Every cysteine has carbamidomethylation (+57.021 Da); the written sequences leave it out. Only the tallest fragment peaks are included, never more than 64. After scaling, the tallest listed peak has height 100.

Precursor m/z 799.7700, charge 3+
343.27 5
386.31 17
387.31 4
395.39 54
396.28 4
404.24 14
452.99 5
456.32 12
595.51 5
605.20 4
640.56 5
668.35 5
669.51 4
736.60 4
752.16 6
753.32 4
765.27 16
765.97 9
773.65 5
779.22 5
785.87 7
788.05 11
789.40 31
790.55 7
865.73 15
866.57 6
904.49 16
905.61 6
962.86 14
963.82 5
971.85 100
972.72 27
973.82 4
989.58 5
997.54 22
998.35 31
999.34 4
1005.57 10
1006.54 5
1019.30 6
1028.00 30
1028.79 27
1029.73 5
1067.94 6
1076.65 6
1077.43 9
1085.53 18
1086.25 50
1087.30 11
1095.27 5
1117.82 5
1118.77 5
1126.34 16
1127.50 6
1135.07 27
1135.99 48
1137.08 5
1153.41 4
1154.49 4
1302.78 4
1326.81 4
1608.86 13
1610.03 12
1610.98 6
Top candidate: KVDLPDNLSIIALTN(+0.98)GRGDGTVK
Conf.: 98%
Theoretical neutral mass: 2396.2911 Da; Error: -1.2 ppm; Matched intensity: 54%; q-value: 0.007; From protein: VWFD domain-containing protein (A0A516EZ61); Species: Amphora coffeiformis; Measured neutral mass: 2396.288 Da
Peak assignments: b3 (343.27), y4-18 or y8-18^2+ (386.31), y8^2+ (395.39), y4 (404.24), b4 (456.32), y12^2+ (595.51), b12^2+ (640.56), b6 (668.35), y15^2+ (752.16), y8 (789.40), y8 isotope (790.55), y17^2+ (865.73), y9 (904.49), y9 isotope (905.61), y19^2+ (971.85), b19^2+ (997.54), y10 (1005.57), y10 isotope (1006.54), y20^2+ (1028.00), y21^2+ (1085.53), b22^2+ or y22-18^2+ (1126.34), y22^2+ (1135.07), y13 (1302.78), b15 (1608.86), b15 isotope (1610.03)

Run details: Organism(s): Amphora coffeiformis. The sample: material: adhesive trail material. Cleaved with trypsin. Fragments were measured at unit resolution, so match them within 0.5 m/z.